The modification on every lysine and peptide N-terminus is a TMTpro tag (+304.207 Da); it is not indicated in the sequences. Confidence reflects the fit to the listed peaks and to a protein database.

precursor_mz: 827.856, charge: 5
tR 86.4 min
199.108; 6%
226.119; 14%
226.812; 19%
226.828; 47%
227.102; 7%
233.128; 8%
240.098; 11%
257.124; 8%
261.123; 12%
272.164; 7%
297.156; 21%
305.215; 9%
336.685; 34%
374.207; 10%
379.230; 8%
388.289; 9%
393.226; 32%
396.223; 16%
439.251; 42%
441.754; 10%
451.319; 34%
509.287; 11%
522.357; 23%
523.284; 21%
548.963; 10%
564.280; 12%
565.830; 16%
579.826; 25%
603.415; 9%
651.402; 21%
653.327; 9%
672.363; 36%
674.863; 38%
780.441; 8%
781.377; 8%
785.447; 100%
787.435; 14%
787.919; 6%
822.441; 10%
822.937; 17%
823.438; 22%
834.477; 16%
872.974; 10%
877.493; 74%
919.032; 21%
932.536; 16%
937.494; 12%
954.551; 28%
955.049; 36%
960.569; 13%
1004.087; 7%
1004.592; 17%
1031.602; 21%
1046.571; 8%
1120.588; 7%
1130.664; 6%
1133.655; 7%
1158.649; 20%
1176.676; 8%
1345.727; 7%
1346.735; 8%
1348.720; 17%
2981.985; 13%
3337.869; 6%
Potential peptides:
- THEIPYIW[+3.9949]PQAVEQQVAGLKEEVPEEAK | 90%
Modifications: oxidation to kynurenine on W8; Chemical formula: C169[13C]21H299N39[15N]6O56; Calculated mass: 4134.2459 Da; Share of listed intensity explained: 72%; Order not fixed by the main ion series: T1-H2, P9-A11, V12-Q15, G18-V23
Labelled peaks:
199.108; 6% [PE-CO internal]
226.119; 14% [PQ internal]
226.812; 19% [?]
226.828; 47% [?]
227.102; 7% [PE internal]
233.128; 8% [PY-CO internal]
240.098; 11% [?]
257.124; 8% [QQ internal]
261.123; 12% [PY internal]
272.164; 7% [b2++]
297.156; 21% [PQA internal]
305.215; 9% [whole tag]
336.685; 34% [b3++]
374.207; 10% [IPY internal]
379.230; 8% [?]
388.289; 9% [?]
393.226; 32% [b4++]
396.223; 16% [PQAV internal]
439.251; 42% [y5++]
441.754; 10% [b5++]
451.319; 34% [y1]
509.287; 11% [?]
522.357; 23% [y2]
523.284; 21% [b6++]
548.963; 10% [?]
564.280; 12% [PYIW[+3.9949] internal]
565.830; 16% [?]
579.826; 25% [b7++]
603.415; 9% [GLK internal]
651.402; 21% [y3]
653.327; 9% [PQAVEQ internal]
672.363; 36% [b3]
674.863; 38% [b8++]
780.441; 8% [y4]
781.377; 8% [?]
785.447; 100% [b4]
787.435; 14% [?]
787.919; 6% [?]
822.441; 10% [?]
822.937; 17% [b11++]
823.438; 22% [b11++ 13C]
834.477; 16% [?]
872.974; 10% [?]
877.493; 74% [y5]
919.032; 21% [y11++]
932.536; 16% [?]
937.494; 12% [?]
954.551; 28% [y12++]
955.049; 36% [y12++ 13C]
960.569; 13% [?]
1004.087; 7% [y13++]
1004.592; 17% [y13++ 13C]
1031.602; 21% [?]
1046.571; 8% [?]
1120.588; 7% [?]
1130.664; 6% [?]
1133.655; 7% [?]
1158.649; 20% [b7]
1176.676; 8% [?]
1345.727; 7% [?]
1346.735; 8% [?]
1348.720; 17% [b8]
2981.985; 13% [?]
3337.869; 6% [?]

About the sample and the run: The sample was digested using trypsin. MS/MS acquired on Orbitrap Fusion Lumos.